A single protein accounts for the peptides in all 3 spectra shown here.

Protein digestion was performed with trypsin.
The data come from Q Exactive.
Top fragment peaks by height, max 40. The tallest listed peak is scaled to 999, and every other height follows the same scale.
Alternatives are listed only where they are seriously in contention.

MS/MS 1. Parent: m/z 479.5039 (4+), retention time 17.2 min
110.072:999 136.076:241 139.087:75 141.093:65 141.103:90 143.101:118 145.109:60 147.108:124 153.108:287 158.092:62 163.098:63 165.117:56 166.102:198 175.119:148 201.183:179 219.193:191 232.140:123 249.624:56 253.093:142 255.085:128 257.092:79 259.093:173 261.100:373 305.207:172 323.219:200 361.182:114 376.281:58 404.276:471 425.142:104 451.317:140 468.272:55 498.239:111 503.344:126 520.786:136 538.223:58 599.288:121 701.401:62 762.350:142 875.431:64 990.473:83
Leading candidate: (itraq8)-VVLGDHDIYTHEGR, probability 99%
Annotated peaks:
  175.119 y1
  232.140 y2
  361.182 y3
  498.239 y4
  249.624 y4^2
  599.288 y5
  762.350 y6
  875.431 y7
  990.473 y8
  404.276 b1
  503.344 b2
  520.786 b7^2
  158.092 y1-17
  376.281 a1
  253.093 int DH
  425.142 int GDHD
  110.072 H immonium
  136.076 Y immonium

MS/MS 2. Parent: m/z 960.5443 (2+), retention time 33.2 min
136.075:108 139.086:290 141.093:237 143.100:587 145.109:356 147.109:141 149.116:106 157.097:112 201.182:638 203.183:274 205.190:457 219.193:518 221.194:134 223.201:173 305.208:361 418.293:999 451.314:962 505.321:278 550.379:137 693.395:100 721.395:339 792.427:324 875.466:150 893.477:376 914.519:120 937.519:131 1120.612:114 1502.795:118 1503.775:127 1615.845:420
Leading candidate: (itraq8)-LSSEATLNSYVK(itraq8), probability 99%
Annotated peaks:
  451.314 y1
  550.379 y2
  914.519 y5
  1502.795 y11
  418.293 b1
  505.321 b2
  721.395 b4
  792.427 b5
  893.477 b6
  1120.612 b8
  875.466 b6-18
  136.075 Y immonium
  305.208 cleaved tag

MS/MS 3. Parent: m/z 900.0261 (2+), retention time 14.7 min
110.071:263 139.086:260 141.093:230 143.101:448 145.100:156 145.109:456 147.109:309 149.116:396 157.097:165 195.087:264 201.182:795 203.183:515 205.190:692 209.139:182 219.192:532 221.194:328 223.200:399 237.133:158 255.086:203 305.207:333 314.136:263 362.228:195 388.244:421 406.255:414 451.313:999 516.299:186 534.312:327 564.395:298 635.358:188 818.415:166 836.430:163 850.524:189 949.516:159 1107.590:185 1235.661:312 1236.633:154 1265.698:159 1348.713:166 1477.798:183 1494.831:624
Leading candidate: (itraq8)-TQTGGSLSAQLK(itraq8), probability 99%
Annotated peaks:
  451.313 y1
  564.395 y2
  850.524 y5
  406.255 b1
  534.312 b2
  635.358 b3
  836.430 b6
  949.516 b7
  1107.590 b9
  1348.713 b11
  516.299 b2-18
  818.415 b6-18
  305.207 cleaved tag

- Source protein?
  pancreatic elastase (Ela3, B2ZA46).

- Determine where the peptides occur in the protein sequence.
  VVLGDHDIYTHEGR (84-97), LSSEATLNSYVK (128-139), TQTGGSLSAQLK (164-175).

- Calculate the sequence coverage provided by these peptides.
  The peptides include 38 of the 266 residues of the protein (14%).